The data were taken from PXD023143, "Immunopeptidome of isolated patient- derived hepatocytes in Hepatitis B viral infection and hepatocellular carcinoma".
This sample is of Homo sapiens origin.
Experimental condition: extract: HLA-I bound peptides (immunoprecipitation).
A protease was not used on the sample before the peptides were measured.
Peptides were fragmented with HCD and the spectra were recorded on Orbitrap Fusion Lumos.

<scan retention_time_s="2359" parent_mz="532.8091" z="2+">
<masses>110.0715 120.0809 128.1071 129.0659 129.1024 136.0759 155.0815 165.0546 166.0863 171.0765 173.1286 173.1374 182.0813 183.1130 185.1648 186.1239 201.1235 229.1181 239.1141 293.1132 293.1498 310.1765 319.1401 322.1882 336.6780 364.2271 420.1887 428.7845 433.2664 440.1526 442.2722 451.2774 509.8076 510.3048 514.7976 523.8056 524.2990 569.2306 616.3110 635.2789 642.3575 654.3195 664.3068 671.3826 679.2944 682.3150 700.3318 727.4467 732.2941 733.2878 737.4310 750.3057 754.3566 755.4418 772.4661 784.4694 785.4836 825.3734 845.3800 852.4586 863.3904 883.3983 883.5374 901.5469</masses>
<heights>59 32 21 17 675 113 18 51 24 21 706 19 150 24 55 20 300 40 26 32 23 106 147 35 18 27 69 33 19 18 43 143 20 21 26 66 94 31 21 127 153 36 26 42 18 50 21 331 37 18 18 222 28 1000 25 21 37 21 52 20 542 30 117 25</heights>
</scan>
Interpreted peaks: y1 182.08, y2 310.18, y7 852.46, b6 642.36, b7 755.44, b8 883.54, b8(2+) 442.27, y2-NH3 293.15, b7-H2O 737.43, b8-H2O(2+) 433.27, a2 185.16, a7 727.45, precursor-H2O(2+) 523.81, precursor-NH3(2+) 524.30, imm(Y) 136.08
Best hit: VLRESGLKY [99%]
PTMs: none
Chemical formula: C48H81N13O14
Calculated monoisotopic mass: 1063.6026 Da
Matched intensity: 36%
Bond coverage: 4 of 8
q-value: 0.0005
Organism: Homo sapiens
Residues the ladder does not order: V1-L2, R3-G6
Further peaks fit a co-eluting peptide: TVIDSQTHY/2 at m/z 532.26, with b2 201.12, y2 319.14, y3 420.19, y5 635.28, y6 750.31, y7 863.39